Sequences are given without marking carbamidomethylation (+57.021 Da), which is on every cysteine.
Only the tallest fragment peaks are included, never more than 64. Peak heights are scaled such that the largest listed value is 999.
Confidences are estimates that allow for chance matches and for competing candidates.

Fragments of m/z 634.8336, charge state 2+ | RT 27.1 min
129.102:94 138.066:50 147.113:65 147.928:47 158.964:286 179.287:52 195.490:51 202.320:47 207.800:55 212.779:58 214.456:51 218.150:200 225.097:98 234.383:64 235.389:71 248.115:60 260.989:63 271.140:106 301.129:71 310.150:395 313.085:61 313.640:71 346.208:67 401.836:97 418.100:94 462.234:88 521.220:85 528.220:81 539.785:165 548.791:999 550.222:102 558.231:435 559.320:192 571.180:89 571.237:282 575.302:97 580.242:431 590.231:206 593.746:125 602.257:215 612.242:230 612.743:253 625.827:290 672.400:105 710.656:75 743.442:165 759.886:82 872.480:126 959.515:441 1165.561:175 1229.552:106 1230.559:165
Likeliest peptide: TAHSEALAAAQAK (confidence 99%)
Formula: C53H89N17O19; Share of listed intensity explained: 45%; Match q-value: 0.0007; Protein match: LapA family protein (JH395_06525, A0A0G9GQ85); Location: 69-81
Matched peaks: 129.102 [y1-18], 147.113 [y1], 218.150 [y2], 225.097 [internal-HS], 271.140 [internal-AAQ], 310.150 [b3], 346.208 [y3], 462.234 [b10(2+)], 539.785 [y11-18(2+)], 548.791 [y11(2+)], 559.320 [y6], 575.302 [y12-18(2+)], 625.827 [precursor-18(2+)], 672.400 [y7], 743.442 [y8], 872.480 [y9], 959.515 [y10]

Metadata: Enzyme used for proteolysis: trypsin. Data were collected on Q Exactive HF.